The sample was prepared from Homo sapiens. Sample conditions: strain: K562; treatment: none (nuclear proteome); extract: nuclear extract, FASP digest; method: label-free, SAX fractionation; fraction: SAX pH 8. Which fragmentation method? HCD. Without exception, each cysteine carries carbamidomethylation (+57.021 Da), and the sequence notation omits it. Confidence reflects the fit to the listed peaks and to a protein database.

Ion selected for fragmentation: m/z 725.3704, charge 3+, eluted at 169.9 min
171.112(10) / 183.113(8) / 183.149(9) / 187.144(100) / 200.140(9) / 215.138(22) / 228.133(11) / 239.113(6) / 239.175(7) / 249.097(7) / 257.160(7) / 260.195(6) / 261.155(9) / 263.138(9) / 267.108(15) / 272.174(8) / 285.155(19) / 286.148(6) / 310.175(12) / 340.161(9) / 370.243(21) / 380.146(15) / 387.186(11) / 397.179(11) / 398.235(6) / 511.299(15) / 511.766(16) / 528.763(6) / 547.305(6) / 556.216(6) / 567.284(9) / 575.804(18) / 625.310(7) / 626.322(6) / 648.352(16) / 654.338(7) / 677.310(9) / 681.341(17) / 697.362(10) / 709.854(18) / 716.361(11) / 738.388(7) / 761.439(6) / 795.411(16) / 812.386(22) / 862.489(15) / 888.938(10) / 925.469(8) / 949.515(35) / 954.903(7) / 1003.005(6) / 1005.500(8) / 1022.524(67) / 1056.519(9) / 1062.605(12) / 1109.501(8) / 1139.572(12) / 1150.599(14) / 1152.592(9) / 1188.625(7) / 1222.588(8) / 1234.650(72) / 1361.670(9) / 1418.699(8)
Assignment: GLGGIGMGLGPGGQPIDAN(deam)HLNK
Probability correct: 0.99
PTMs: deamidation on N19
Formula: C93H152N28O30S
Precursor mass error: -2.6 ppm
Explained intensity: 43%
Bonds covered: 14 of 22
Measured neutral mass: 2173.089 Da
Order taken from the database: G1-L2, G6-L9, P11-G13, H20-L21, N22-K23
Identified fragments:
171.112(10) (b2) / 183.113(8) (n/a) / 183.149(9) (n/a) / 187.144(100) (n/a) / 200.140(9) (a3) / 215.138(22) (n/a) / 228.133(11) (b3) / 239.113(6) (n/a) / 239.175(7) (n/a) / 249.097(7) (n/a) / 257.160(7) (a4) / 260.195(6) (n/a) / 261.155(9) (y2) / 263.138(9) (n/a) / 267.108(15) (n/a) / 272.174(8) (n/a) / 285.155(19) (b4) / 286.148(6) (n/a) / 310.175(12) (n/a) / 340.161(9) (int(PGGQ)) / 370.243(21) (a5) / 380.146(15) (n/a) / 387.186(11) (n/a) / 397.179(11) (n/a) / 398.235(6) (b5) / 511.299(15) (y4) / 511.766(16) (y9^2) / 528.763(6) (n/a) / 547.305(6) (n/a) / 556.216(6) (n/a) / 567.284(9) (y10-NH3^2) / 575.804(18) (y10^2) / 625.310(7) (b8-H2O) / 626.322(6) (y5) / 648.352(16) (n/a) / 654.338(7) (n/a) / 677.310(9) (n/a) / 681.341(17) (y13^2) / 697.362(10) (y6) / 709.854(18) (y14^2) / 716.361(11) (n/a) / 738.388(7) (b9-H2O) / 761.439(6) (n/a) / 795.411(16) (b10-H2O) / 812.386(22) (y7) / 862.489(15) (n/a) / 888.938(10) (y18^2) / 925.469(8) (y8) / 949.515(35) (n/a) / 954.903(7) (n/a) / 1003.005(6) (n/a) / 1005.500(8) (y9-NH3) / 1022.524(67) (y9) / 1056.519(9) (n/a) / 1062.605(12) (n/a) / 1109.501(8) (n/a) / 1139.572(12) (n/a) / 1150.599(14) (y10) / 1152.592(9) (b14) / 1188.625(7) (n/a) / 1222.588(8) (n/a) / 1234.650(72) (n/a) / 1361.670(9) (y13) / 1418.699(8) (y14)
Another precursor seems to contribute: TIGDLSTLTASEIK, charge 2, m/z 724.90; its peaks: 215.138 -> b2; 260.195 -> y2; 387.186 -> b4; 547.305 -> y5; 648.352 -> y6; 761.439 -> y7; 862.489 -> y8; 949.515 -> y9; 1062.605 -> y10; 1234.650 -> y12